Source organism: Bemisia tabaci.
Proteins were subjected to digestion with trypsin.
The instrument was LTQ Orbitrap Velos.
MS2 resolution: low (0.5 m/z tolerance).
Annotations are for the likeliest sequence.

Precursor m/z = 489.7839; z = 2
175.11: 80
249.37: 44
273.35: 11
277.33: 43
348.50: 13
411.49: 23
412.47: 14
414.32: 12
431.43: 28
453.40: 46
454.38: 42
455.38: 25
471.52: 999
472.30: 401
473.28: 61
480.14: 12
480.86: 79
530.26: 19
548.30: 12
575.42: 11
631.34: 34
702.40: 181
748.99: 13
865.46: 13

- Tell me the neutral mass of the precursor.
  Using (m/z − 1.00728) × 2, the mass is 977.553 Da.

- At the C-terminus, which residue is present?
  K (lysine).

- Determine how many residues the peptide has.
  Number of residues: 9.

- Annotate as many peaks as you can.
  y6+ = 631.34; y7+ +A = 702.40; b2+ +IY = 277.33; b5+ +ATV = 548.30; parent-H2O++ = 480.86

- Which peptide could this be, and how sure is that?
  IYATVVNAK (prob. 0.99)

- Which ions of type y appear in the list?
  y6 and y7.

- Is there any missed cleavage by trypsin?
  It has none.